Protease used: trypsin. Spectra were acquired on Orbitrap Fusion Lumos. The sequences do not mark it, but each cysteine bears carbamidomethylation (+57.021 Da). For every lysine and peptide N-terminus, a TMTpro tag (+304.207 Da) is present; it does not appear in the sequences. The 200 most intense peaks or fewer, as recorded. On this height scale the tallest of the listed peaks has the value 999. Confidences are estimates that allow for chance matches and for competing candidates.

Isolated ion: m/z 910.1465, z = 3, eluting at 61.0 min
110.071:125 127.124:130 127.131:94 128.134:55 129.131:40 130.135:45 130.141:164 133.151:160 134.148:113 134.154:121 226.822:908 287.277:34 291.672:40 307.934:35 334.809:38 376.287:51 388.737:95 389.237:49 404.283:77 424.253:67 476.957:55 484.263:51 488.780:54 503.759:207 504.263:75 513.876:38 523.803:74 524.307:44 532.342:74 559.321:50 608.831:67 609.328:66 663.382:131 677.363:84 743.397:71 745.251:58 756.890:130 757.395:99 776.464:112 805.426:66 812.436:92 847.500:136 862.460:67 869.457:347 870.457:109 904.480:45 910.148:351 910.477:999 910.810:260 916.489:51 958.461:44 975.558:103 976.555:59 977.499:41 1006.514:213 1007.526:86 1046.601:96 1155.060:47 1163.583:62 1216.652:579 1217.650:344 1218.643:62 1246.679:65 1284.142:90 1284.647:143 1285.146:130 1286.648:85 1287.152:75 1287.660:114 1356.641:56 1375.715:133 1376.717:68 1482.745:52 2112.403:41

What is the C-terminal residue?
The residue is arginine (R).

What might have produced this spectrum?
VQMLAQAAEEHPLHGGTGIAHTR 99%

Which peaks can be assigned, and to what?
110.07 is Imm-H; 127.12 is reporter ion; 127.13 is reporter ion; 128.13 is reporter ion; 129.13 is reporter ion; 130.14 is reporter ion; 130.14 is reporter ion; 133.15 is reporter ion; 134.15 is reporter ion; 134.15 is reporter ion; 376.29 is a1; 404.28 is b1; 484.26 is y4; 503.76 is y10++; 504.26 is y10++ isotope; 532.34 is b2; 608.83 is y12++; 609.33 is y12++ isotope; 663.38 is b3; 677.36 is y13++; 756.89 is b11++; 757.40 is b11++ isotope; 776.46 is b4; 805.43 is b12++; 812.44 is y8; 847.50 is b5; 869.46 is y9; 870.46 is y9 isotope; 904.48 is precursor-NH3+++; 910.15 is precursor+++; 910.48 is precursor+++ isotope; 910.81 is precursor+++ 2nd isotope; 975.56 is b6; 976.56 is b6 isotope; 1006.51 is y10; 1007.53 is y10 isotope; 1046.60 is b7; 1216.65 is y12; 1217.65 is y12 isotope; 1218.64 is y12 2nd isotope; 1246.68 is b9; 1375.72 is b10; 1376.72 is b10 isotope; 1482.75 is y14

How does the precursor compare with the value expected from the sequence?
m/z calculated: 910.1473. Resulting error: -0.8 ppm.

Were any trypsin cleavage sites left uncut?
No.